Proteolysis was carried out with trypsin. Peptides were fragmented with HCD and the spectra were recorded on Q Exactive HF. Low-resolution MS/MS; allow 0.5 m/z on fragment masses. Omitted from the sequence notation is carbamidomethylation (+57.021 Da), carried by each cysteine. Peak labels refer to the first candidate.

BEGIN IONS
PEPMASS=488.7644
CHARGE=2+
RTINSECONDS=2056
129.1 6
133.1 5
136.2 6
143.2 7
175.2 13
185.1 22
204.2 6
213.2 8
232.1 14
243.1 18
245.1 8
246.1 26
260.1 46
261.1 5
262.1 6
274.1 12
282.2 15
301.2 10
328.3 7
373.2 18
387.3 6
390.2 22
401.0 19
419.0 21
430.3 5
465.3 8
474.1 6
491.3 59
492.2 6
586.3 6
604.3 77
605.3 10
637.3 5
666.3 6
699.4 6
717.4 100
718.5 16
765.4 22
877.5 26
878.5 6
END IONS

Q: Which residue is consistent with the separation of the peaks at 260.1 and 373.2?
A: Observed difference: 113.1. Matching residue: leucine or isoleucine (L/I). Residue mass: 113.1.

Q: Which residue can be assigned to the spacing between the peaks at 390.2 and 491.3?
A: Gap: 101.1 | Match: threonine (T) | Residue mass: 101.0

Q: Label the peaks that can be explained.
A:
m/z 175.2: y1 +R
m/z 262.1: y2 +S
m/z 390.2: y4 +GA
m/z 491.3: y5 +T
m/z 246.1: y5++
m/z 604.3: y6 +L
m/z 717.4: y7 +L
m/z 877.5: y8 +C
m/z 260.1: b2 +VC
m/z 373.2: b3 +L
m/z 245.1: y2-NH3
m/z 586.3: y6-H2O
m/z 699.4: y7-H2O
m/z 430.3: y8-H2O++
m/z 243.1: b2-NH3
m/z 232.1: a2
m/z 492.2: y5 isotope
m/z 605.3: y6 isotope
m/z 718.5: y7 isotope
m/z 878.5: y8 isotope

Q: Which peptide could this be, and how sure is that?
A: VCLLTGASR
Confidence: secure, 99%

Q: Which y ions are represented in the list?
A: y1, y2, y4, y5, y6, y7 and y8.

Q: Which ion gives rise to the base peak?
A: m/z 717.4, ion y7, the last 7 residues (LLTGASR), charge 1+.

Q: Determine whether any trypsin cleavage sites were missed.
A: No missed cleavages.

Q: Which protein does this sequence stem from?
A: Sepiapterin reductase (SPR, P35270), residues 9 to 17.